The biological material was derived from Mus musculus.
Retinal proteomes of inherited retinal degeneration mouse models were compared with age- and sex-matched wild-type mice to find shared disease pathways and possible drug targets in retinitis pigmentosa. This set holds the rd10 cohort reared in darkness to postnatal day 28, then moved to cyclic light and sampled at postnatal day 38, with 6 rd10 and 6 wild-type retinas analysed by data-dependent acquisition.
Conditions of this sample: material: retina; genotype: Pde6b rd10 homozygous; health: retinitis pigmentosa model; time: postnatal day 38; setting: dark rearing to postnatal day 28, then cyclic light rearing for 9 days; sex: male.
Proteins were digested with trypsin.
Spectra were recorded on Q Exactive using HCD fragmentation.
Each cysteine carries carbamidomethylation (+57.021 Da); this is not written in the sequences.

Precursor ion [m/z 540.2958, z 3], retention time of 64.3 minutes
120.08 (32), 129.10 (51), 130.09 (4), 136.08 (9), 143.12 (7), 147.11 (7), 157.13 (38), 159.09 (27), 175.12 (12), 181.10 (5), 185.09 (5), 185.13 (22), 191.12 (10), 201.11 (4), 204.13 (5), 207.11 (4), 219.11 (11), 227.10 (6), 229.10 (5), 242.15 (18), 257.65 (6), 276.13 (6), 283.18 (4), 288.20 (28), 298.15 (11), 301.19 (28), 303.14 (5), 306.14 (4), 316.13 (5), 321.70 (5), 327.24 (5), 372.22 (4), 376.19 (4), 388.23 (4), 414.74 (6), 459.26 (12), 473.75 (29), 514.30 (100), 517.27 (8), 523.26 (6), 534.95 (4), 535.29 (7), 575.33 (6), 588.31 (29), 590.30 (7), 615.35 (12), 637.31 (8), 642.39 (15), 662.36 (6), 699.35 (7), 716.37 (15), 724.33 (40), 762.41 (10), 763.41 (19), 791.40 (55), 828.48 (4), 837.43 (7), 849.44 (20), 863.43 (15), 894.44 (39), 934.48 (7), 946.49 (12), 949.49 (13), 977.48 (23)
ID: YRALASEWKPEIR
Confidence in the match: 99%
Molecular formula: C74H115N21O20
Mass error: +1.8 ppm
Matched intensity: 35%
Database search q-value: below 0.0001
Protein match: Neural cell adhesion molecule 1 (Ncam1, P13595)
Protein positions: 639-651
Organism: Mus musculus
Peak identities:
136.08,immonium Y
159.09,immonium W
175.12,y1
257.65,y4^2
288.20,y2
303.14,b2-17
321.70,y5^2
414.74,y6^2
514.30,y4
575.33,b5
642.39,y5
662.36,b6
763.41,a7
791.40,b7
949.49,a8
977.48,b8
Another precursor seems to contribute: FAFQAEVNR (2+), giving b2 219.11, y3 388.23, y4 517.27, y5 588.31, y6 716.37, y7 863.43, y8 934.48